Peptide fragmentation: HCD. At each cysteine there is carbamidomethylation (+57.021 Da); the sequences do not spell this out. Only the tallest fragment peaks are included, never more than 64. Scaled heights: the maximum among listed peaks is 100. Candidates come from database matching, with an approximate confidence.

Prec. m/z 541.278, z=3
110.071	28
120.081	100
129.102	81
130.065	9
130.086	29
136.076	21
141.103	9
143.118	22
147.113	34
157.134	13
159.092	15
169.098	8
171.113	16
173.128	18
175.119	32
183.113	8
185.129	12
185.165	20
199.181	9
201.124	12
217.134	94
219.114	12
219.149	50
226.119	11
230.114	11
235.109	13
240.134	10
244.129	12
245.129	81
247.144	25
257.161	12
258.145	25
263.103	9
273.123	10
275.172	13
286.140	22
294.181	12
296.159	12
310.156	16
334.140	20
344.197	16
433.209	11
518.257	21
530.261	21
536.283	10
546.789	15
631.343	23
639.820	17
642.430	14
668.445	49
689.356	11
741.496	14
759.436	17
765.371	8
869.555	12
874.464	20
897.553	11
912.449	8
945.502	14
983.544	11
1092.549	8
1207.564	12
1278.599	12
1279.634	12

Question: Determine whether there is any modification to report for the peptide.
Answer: No modifications to list.

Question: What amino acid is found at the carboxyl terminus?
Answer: It is lysine (K).

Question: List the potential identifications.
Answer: {"PFVADFADKLNEQK": "99%"}

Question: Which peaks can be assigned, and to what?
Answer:
120.08 F immonium
217.13 a2
129.10 y1-18
245.13 b2
219.15 internal-FV-28
147.11 y1
130.09 y1-17
247.14 internal-FV
258.15 y2-17
631.34 y5
143.12 internal-VA-28
286.14 internal-VAD
518.26 y4
530.26 b5
874.46 y7
334.14 internal-ADF
639.82 y11^2
759.44 y6
344.20 b3
171.11 internal-VA
546.79 y9^2
945.50 y8
275.17 y2
235.11 internal-DF-28
244.13 internal-DK
257.16 y2-18
219.11 internal-FA
689.36 y12^2
433.21 internal-FVAD
263.10 internal-DF

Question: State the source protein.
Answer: ATP synthase peripheral stalk subunit b, mitochondrial (ATP5PB, P24539), residues 118 to 131.